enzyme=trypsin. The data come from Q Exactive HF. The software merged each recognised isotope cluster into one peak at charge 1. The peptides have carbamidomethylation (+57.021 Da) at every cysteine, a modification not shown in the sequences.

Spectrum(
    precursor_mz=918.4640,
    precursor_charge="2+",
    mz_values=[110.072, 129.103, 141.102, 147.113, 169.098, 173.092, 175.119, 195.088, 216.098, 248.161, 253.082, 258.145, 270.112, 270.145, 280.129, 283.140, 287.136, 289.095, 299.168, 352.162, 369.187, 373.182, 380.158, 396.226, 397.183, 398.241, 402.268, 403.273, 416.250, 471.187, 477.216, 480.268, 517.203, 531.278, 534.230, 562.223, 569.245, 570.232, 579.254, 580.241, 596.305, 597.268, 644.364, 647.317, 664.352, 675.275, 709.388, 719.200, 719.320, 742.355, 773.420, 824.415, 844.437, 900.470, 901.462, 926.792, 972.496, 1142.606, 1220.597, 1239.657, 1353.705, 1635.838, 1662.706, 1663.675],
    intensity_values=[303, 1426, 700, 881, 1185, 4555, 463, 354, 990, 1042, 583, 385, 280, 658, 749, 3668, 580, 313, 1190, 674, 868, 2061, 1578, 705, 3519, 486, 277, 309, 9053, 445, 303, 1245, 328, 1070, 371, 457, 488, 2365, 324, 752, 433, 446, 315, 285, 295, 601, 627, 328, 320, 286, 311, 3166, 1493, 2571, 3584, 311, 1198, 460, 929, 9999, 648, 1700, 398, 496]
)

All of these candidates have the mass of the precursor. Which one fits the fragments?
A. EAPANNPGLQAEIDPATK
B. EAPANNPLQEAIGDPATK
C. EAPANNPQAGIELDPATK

EAPANNPGLQAEIDPATK, choice A. The matched b and y ions number 12 for A, 10 for B and 10 for C.

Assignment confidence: 0.99
Fragment annotation: 129.103 -> y1-H2O, 141.102 -> int AP-CO, 147.113 -> y1, 169.098 -> int AP, 173.092 -> a2, 248.161 -> y2, 270.145 -> a3, 280.129 -> b3-H2O, 283.140 -> int PAN, 396.226 -> int PGLQ, 397.183 -> int PANN, 398.241 -> y4-H2O, 416.250 -> y4, 531.278 -> y5, 579.254 -> b6-H2O, 580.241 -> b6-NH3, 596.305 -> int PGLQAE, 597.268 -> b6, 644.364 -> y6, 844.437 -> y8, 972.496 -> y9, 1142.606 -> y11, 1239.657 -> y12, 1353.705 -> y13, 1635.838 -> y16